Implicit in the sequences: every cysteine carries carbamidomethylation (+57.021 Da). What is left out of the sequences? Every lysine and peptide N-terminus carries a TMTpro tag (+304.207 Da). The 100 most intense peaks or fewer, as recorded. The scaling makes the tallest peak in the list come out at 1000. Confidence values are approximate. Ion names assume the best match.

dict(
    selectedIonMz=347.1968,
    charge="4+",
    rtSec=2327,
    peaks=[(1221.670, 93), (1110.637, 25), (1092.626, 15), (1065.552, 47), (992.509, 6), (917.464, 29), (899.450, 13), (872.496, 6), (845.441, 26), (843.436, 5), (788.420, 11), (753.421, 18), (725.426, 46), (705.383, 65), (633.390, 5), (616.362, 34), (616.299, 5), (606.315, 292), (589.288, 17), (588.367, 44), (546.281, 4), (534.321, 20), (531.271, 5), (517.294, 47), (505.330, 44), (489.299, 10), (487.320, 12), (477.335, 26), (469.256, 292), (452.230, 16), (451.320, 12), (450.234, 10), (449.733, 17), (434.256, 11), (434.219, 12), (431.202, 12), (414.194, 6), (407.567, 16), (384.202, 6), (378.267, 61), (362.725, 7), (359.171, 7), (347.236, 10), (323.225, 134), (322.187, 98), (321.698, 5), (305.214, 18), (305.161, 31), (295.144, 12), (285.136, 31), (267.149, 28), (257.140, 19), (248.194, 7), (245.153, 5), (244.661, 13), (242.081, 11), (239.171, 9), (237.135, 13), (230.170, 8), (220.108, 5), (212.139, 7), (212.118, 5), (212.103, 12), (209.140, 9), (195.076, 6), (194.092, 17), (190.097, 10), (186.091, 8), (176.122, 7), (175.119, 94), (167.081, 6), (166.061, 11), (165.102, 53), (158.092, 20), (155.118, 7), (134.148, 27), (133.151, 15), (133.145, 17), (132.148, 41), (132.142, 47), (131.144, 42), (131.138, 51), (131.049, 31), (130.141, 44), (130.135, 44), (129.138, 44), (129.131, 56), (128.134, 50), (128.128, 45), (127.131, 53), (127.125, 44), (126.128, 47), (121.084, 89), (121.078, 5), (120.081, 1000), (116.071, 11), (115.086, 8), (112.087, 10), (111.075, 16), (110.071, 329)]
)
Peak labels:
120.081 → immonium F
110.071 → immonium H
606.315 → y4+
469.256 → y3+
322.187 → y2+
175.119 → y1+
121.084 → immonium F isotope
705.383 → y5+
129.131 → reporter
127.131 → reporter
131.138 → reporter
128.134 → reporter
126.128 → reporter
132.142 → reporter
128.128 → reporter
127.125 → reporter
130.135 → reporter
130.141 → reporter
129.138 → reporter
131.144 → reporter
132.148 → reporter
285.136 → internal-HF
305.161 → y2-NH3+
917.464 → y7-NH3+
134.148 → reporter
158.092 → y1-NH3+
257.140 → internal-HF-CO
305.214 → intact tag
589.288 → y4-NH3+
133.145 → reporter
111.075 → immonium H isotope
452.230 → y3-NH3+
133.151 → reporter
237.135 → internal-VH
295.144 → y4-NH3++
788.420 → y6-H2O+
112.087 → immonium R-NH3
209.140 → internal-VH-CO
176.122 → y1+ isotope
384.202 → internal-VHF
531.271 → internal-VHFF
Ranked matches:
1) FQTVHFFR	0.99
PTMs: only the fixed ones; Chemical formula: C61[13C]7H97N15[15N]2O14; Calculated monoisotopic mass: 1384.7576 Da; Intensity explained: 73%; Backbone bonds with an ion: 5 of 7; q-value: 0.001; Protein: Glyoxalase domain-containing protein 4 (Glod4, Q5I0D1); Protein's organism: Rattus norvegicus; Precursor neutral mass: 1384.758 Da; Residues whose order the peaks leave open: F1-T3

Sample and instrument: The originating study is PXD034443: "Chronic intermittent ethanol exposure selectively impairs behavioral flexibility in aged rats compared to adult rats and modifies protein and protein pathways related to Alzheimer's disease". The sample analysed here came from Rattus norvegicus. The sample: material: hippocampus; time: young adult (8 weeks old at start); tmt mix: ethanol gavage and water gavage rats; fraction: 20. Protease used: trypsin. Instrument for these spectra: Q Exactive HF.